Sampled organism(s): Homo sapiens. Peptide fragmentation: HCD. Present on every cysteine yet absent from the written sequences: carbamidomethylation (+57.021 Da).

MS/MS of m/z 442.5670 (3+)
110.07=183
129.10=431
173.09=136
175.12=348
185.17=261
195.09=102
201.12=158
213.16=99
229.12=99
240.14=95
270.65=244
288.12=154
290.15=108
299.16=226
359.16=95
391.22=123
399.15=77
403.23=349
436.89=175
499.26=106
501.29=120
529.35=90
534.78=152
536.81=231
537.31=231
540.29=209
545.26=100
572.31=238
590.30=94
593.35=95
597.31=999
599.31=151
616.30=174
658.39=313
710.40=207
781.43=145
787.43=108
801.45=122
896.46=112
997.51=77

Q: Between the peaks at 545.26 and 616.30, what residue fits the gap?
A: The difference is 71.04, which corresponds to alanine (A), residue mass 71.04.

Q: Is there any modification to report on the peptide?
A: Nope.

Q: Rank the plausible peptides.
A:
1) KEATDAIGHLDR	very strong

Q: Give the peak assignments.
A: 110.07 [immonium H] | 173.09 [int. AT] | 175.12 [y1] | 195.09 [int. GH] | 201.12 [int. LD-CO] | 229.12 [int. LD] | 240.14 [b2-H2O] | 270.65 [y4²⁺] | 288.12 [int. ATD] | 290.15 [y2] | 299.16 [y5²⁺] | 359.16 [int. ATDA] | 391.22 [y7²⁺] | 403.23 [y3] | 436.89 [prec-NH3³⁺] | 499.26 [y9²⁺] | 534.78 [y10²⁺] | 540.29 [y4] | 545.26 [b5] | 590.30 [y11-H2O²⁺] | 597.31 [y5] | 616.30 [b6] | 710.40 [y6] | 781.43 [y7] | 896.46 [y8] | 997.51 [y9]

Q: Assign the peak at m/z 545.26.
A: That peak, m/z 545.26, is b5: the first 5 residues (KEATD), charge 1+.